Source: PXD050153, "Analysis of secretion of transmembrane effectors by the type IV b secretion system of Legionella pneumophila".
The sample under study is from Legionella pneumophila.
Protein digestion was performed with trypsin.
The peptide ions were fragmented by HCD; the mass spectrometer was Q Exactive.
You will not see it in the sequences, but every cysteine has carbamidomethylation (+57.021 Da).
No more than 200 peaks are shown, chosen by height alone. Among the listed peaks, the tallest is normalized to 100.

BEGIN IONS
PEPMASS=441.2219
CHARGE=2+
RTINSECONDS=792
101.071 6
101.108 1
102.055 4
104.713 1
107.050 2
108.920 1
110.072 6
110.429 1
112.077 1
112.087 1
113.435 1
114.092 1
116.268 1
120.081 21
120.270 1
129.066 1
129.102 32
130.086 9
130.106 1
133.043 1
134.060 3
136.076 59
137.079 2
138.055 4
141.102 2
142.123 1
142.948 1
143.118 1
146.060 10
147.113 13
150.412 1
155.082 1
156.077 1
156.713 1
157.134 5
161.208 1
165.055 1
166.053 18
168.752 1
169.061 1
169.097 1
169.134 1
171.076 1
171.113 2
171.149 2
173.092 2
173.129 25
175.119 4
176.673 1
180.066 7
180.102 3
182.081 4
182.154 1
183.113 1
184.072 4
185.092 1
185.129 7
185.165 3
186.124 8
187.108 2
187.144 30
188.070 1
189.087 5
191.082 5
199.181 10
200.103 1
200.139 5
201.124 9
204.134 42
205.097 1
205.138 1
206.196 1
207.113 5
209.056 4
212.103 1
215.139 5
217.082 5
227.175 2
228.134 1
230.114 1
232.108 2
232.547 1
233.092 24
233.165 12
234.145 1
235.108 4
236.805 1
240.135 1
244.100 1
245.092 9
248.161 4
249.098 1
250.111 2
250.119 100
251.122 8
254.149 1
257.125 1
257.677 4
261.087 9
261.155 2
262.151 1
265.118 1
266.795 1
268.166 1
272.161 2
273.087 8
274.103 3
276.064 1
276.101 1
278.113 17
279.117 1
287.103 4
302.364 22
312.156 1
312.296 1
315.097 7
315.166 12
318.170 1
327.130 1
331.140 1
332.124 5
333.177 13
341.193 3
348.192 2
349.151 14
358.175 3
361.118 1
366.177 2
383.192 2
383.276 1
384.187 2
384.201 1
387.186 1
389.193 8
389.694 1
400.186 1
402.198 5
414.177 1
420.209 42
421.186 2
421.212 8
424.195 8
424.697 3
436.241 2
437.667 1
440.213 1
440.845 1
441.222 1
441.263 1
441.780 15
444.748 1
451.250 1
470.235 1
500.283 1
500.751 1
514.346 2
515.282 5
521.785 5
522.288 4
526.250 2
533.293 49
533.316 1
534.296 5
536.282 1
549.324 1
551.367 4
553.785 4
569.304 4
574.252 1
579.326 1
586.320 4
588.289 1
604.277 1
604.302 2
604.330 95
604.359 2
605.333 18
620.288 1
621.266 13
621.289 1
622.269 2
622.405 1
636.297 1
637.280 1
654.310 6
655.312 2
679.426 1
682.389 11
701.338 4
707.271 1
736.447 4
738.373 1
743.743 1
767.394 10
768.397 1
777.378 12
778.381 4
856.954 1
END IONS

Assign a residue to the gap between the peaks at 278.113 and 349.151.
The step is 71.038; alanine (A) has residue mass 71.037 and matches it.

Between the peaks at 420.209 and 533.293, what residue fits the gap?
gap=113.084; residue=leucine or isoleucine (L/I); residue mass=113.084

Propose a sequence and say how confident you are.
NYALSEGK
How sure: 99%

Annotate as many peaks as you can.
250.119 a2
604.330 y6
136.076 Y immonium
533.293 y5
420.209 y4
204.134 y2
129.102 y1-H2O
173.129 internal LS-CO
605.333 y6 isotope
278.113 b2
349.151 b3
333.177 y3
147.113 y1
315.166 y3-H2O
767.394 y7
201.124 internal LS
261.087 b2-NH3
130.086 y1-NH3
251.122 a2 isotope
186.124 y2-H2O
421.212 y4 isotope
185.129 internal AL
332.124 b3-NH3
207.113 internal YA-CO
402.198 y4-H2O
515.282 y5-H2O
157.134 internal AL-CO
217.082 internal SE
534.296 y5 isotope
189.087 internal SE-CO
102.055 E immonium
235.108 internal YA
586.320 y6-H2O
274.103 internal SEG
137.079 Y immonium isotope
187.108 y2-NH3
348.192 internal YAL
272.161 internal ALS
130.106 y1-H2O isotope
768.397 y7 isotope
279.117 b2 isotope
384.201 y7++
387.186 internal LSEG
331.140 b3-H2O
254.149 internal ALS-H2O
101.108 K immonium
183.113 internal LS-H2O
205.138 y2 isotope
441.222 p++

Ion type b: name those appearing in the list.
b2 and b3.

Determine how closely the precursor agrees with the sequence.
Calc. m/z 441.2218, error +0.2 ppm.